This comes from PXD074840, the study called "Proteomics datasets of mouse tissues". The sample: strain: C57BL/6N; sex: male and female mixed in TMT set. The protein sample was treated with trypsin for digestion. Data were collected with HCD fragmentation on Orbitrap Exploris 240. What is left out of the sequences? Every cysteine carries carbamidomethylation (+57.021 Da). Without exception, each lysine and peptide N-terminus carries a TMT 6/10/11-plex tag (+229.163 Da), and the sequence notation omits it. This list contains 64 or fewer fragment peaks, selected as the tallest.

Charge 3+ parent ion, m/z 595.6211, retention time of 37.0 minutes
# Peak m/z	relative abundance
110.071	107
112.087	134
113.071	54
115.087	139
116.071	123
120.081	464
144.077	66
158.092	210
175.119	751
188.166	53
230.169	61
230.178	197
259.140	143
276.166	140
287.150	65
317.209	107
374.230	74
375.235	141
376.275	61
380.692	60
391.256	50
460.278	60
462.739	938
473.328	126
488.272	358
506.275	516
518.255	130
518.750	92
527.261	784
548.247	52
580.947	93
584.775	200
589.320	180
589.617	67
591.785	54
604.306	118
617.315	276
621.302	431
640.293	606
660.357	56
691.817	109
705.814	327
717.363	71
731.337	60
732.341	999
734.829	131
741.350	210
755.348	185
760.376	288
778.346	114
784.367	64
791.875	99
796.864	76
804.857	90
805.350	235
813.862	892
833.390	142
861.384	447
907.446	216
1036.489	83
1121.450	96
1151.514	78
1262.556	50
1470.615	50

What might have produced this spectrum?
SGNEDEFRDMVTR 99%

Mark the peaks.
imm. R-NH3 (112.087), imm. F (120.081), y1-NH3 (158.092), y1 (175.119), intact tag (230.169), y2-NH3 (259.140), y2 (276.166), b2 (374.230), y3 (375.235), y6-NH3(2+) (380.692), a3 (460.278), y7(2+) (462.739), b3 (488.272), y4 (506.275), y8-H2O(2+) (518.255), y8-NH3(2+) (518.750), y8(2+) (527.261), internal-DEFR (548.247), y9(2+) (584.775), p-H2O(3+) (589.617), b4 (617.315), y5 (621.302), b9(2+) (640.293), b10(2+) (705.814), b5 (732.341), y12(2+) (734.829), b11(2+) (755.348), y6-NH3 (760.376), b12-H2O(2+) (796.864), a6 (833.390), b6 (861.384), y7-NH3 (907.446), y8-NH3 (1036.489), y9-NH3 (1151.514), b9-NH3 (1262.556)